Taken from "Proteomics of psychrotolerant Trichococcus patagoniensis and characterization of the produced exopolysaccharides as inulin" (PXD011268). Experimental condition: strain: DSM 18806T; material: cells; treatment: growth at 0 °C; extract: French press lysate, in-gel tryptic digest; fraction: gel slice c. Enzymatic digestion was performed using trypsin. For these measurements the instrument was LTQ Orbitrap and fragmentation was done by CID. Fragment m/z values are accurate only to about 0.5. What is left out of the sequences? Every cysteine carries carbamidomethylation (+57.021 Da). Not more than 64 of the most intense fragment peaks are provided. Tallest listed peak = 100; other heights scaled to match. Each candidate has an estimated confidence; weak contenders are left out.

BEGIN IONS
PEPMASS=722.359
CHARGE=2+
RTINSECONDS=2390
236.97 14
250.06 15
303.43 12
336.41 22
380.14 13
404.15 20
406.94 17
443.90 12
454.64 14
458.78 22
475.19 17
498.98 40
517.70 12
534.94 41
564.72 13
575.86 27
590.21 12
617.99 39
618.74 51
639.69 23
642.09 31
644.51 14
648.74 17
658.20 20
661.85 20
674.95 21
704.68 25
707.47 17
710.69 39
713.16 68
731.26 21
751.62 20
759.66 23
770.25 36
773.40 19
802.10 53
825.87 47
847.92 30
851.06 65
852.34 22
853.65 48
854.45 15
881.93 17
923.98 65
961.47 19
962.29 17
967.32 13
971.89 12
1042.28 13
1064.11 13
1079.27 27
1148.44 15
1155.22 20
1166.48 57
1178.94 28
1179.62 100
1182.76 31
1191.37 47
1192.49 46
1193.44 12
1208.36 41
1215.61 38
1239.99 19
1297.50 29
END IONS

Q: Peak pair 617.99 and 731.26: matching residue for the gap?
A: The gap amounts to 113.27; the matching residue is leucine or isoleucine (L/I) at residue mass 113.08.

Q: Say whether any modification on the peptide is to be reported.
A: No.

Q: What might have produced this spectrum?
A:
1. YTDFDALTDLAAK	confident

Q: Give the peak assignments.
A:
617.99: y6
731.26: y7
802.10: y8
1179.62: y11
590.21: y11++
380.14: b3
642.09: b5
1042.28: b9
1155.22: b10
1297.50: b12
1208.36: b11-H2O
236.97: a2

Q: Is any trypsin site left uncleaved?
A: Missed cleavages: none.

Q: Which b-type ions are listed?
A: b3, b5, b9, b10 and b12.

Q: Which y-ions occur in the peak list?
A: y6, y7, y8 and y11.